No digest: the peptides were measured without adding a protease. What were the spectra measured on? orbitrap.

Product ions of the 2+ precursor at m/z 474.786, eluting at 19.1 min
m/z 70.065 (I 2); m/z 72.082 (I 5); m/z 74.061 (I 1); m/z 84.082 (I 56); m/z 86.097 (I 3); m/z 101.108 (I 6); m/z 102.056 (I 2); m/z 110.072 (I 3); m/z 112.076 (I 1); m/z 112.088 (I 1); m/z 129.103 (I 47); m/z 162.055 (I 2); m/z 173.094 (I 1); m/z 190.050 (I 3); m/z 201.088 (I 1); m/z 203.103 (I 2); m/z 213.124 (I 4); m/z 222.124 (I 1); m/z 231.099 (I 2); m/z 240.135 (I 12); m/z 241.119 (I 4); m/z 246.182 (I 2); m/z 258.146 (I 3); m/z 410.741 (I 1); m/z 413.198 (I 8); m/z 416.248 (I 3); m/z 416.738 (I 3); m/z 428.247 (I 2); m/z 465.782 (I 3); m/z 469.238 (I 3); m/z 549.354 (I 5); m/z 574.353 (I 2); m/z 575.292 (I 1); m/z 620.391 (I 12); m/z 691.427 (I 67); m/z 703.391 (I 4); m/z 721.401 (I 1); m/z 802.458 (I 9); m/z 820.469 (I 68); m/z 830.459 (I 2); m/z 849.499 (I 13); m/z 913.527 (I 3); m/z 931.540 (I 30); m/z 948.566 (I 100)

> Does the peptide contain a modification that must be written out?
Negative.

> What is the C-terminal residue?
The residue is valine (V).

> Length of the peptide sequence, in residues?
The peptide is 8 residues long.

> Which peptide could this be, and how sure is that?
1. KEAAFRKV, 0.99

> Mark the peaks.
246.182 (y2+), 549.354 (y4+), 620.391 (y5+), 691.427 (y6+), 820.469 (y7+), 410.741 (y7++), 258.146 (b2+), 703.391 (b6+), 416.248 (b7++), 802.458 (y7-H2O+), 240.135 (b2-H2O+), 241.119 (b2-NH3+), 101.108 (a1+), 465.782 (parent-H2O++), 948.566 (parent+), 173.094 (int EA-CO), 201.088 (int EA), 72.082 (Imm-V), 84.082 (Imm-K-NH3), 102.056 (Imm-E), 112.088 (Imm-R-NH3)

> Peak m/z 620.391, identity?
You are looking at y5+ at m/z 620.391, which corresponds to the last 5 residues (AFRKV), charge 1+.

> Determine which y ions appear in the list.
y2, y4, y5, y6 and y7.

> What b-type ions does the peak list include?
b2, b6 and b7.

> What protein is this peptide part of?
E3 ubiquitin-protein ligase HERC2 (HERC2, O95714), residues 4396 to 4403.